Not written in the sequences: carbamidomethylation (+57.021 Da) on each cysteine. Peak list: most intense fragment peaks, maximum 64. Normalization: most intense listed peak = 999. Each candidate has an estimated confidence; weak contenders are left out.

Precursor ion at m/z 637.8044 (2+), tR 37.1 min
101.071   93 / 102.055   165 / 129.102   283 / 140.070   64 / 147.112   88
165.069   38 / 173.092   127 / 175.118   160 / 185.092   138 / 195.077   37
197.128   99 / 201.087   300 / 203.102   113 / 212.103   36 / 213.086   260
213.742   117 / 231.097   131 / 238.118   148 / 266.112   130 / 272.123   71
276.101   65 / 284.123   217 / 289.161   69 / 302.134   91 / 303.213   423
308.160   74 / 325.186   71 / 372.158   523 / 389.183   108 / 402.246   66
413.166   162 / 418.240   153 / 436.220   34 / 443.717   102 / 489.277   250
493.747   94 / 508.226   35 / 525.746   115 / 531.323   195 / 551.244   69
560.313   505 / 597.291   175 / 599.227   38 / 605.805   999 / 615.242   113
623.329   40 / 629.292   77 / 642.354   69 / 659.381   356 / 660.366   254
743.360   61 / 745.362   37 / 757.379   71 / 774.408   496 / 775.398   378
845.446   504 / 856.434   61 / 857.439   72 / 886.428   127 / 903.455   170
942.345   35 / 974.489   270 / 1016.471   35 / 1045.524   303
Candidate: [Gln->pyro-Glu]-QLM[Oxidation]QDELDRK 99%
Mods: cyclisation to pyroglutamate on the N-terminus and oxidation on M3 | Formula: C52H87N15O20S | Intensity explained: 45% | Neutral mass: 1273.594 Da
Matched peaks:
p-CH4SO++: 605.805
b3: 372.158
y2: 303.213
y6: 775.398
y1-H2O: 129.102
y5: 660.366
y4: 531.323
y7: 903.455
E immonium: 102.055
y3: 418.240
y7-NH3: 886.428
y8++: 525.746
b5: 615.242
internal LM[Oxidation]Q: 389.183
y7-NH3++: 443.717
a2: 197.128
y8-CH4SO++: 493.747
Q immonium: 101.071
y1: 147.112
p-NH3++: 629.292
b3-CH4SO: 308.160
y6-H2O: 757.379
b5-CH4SO: 551.244
y5-H2O: 642.354
b4-CH4SO: 436.220

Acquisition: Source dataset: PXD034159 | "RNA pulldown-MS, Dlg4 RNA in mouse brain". This one is from Mus musculus. Sample conditions: material: brain lysate; extract: RNA pulldown eluate (biotin elution). Cleaved with trypsin. Instrument = Q Exactive HF.